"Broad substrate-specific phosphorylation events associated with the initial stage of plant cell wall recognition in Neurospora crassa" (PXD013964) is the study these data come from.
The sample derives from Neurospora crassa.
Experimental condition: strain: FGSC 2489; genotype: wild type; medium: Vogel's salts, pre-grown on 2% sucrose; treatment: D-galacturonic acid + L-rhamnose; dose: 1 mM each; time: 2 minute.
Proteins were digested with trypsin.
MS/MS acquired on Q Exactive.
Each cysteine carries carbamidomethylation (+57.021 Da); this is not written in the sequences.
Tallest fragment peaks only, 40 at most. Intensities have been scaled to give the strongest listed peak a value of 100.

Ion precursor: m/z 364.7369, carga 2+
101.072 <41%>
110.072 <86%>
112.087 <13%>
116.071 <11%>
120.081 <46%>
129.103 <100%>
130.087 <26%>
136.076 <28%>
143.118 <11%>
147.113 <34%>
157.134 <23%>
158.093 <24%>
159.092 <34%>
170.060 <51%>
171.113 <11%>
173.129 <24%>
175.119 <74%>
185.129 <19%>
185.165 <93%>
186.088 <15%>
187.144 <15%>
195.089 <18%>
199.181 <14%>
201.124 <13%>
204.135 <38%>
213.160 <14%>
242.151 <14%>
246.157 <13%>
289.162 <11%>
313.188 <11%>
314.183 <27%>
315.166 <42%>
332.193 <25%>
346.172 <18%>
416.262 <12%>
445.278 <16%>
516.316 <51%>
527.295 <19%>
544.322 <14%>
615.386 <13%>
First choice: LVALQGK [confident, 99%]
Modified residues: none
Chemical formula: C33H61N9O9
Calculated monoisotopic mass: 727.4592 Da
Explained intensity: 46%
Bonds covered: 6 of 6
Protein: Mitochondrial outer membrane beta-barrel protein Tob55 (tob55, V5IKW7)
Species: Neurospora crassa
Neutral mass: 727.459 Da
Order not fixed by the main ion series: none
What each peak is:
147.113  y1
204.135  y2
332.193  y3
445.278  y4
516.316  y5
615.386  y6
213.160  b2
129.103  y1-18
130.087  y1-17
314.183  y3-18
315.166  y3-17
185.165  a2
313.188  int ALQ
101.072  imm Q